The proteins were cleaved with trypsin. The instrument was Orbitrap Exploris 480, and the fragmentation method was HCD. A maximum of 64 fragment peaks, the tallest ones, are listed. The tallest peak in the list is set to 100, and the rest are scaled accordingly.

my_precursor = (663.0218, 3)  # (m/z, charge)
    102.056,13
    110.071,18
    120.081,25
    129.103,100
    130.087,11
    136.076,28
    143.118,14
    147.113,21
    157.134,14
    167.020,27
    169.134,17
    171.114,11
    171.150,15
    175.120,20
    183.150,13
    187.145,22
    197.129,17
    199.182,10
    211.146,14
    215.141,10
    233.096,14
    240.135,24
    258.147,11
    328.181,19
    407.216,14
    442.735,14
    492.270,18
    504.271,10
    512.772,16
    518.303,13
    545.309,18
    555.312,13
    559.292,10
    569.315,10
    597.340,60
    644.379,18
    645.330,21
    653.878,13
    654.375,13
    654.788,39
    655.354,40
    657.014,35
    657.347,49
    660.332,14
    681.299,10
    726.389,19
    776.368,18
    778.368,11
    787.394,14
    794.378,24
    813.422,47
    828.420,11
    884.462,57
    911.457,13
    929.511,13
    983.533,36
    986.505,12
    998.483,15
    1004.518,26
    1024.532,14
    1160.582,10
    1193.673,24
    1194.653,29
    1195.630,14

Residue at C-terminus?
Arginine, symbol R.

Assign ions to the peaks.
  175.120 y1 +R
  518.303 y4 +ETI
  655.354 y5 +H
  328.181 y5²⁺
  726.389 y6 +A
  813.422 y7 +S
  407.216 y7²⁺
  884.462 y8 +A
  442.735 y8²⁺
  983.533 y9 +V
  492.270 y9²⁺
  1193.673 y11 +PI
  597.340 y11²⁺
  653.878 y12²⁺ +I
  929.511 y16²⁺
  681.299 b5
  794.378 b6 +I
  1004.518 b8 +PI
  776.368 b6-H2O
  986.505 b8-H2O
  102.056 a1
  233.096 a2
  657.014 prec-H2O³⁺
  657.347 prec-NH3³⁺
  143.118 VA-CO internal
  171.114 VA internal
  183.150 IP-CO internal
  187.145 TI-CO internal
  197.129 TI-H2O internal
  211.146 IP internal
  215.141 TI internal
  240.135 EK-H2O internal
  258.147 EK internal
  110.071 immonium H
  136.076 immonium Y
  654.375 y12²⁺ M+1

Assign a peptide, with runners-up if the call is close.
EMEKYIPIVASAHETIR (0.99)

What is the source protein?
F420-dependent methylenetetrahydromethanopterin dehydrogenase (mtd, Q6M099, Methanococcus maripaludis), residues 220 to 236.

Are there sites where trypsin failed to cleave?
Yes, 1: after K4.